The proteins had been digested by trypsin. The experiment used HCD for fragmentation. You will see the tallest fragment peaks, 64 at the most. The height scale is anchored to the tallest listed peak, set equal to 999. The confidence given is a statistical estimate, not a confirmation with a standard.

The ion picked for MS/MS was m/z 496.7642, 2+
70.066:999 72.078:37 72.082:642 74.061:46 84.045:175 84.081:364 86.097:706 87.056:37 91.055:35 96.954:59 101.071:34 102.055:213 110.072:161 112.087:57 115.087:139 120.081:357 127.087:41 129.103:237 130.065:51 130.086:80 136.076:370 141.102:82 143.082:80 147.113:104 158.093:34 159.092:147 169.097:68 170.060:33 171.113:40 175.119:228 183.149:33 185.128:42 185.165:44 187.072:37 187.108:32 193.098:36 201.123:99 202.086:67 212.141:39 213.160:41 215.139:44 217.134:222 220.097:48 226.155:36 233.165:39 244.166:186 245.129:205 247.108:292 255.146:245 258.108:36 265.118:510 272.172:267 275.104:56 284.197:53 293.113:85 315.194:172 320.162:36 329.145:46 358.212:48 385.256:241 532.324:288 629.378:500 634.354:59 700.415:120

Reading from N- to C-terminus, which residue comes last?
Arginine (R).

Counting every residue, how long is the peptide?
The peptide has 8 residues.

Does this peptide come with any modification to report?
Modifications to report: none.

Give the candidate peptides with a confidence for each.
{"EYAPFLPR": "99%"}

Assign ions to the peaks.
immonium P (70.066) | immonium L/I (86.097) | a2 (265.118) | y5 (629.378) | immonium Y (136.076) | immonium F (120.081) | y4 (532.324) | y2 (272.172) | y2-NH3 (255.146) | y3 (385.256) | y1 (175.119) | int(PF-CO) (217.134) | a1 (102.055) | int(PF) (245.129) | immonium E-H2O (84.045) | y5++ (315.194) | y6 (700.415) | b2 (293.113) | int(AP-CO) (141.102) | int(AP) (169.097) | immonium R-NH3 (112.087) | b2-H2O (275.104) | int(PFL) (358.212) | y1-NH3 (158.093)

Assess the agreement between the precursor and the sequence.
The expected m/z is 496.7636, making the error +1.1 ppm.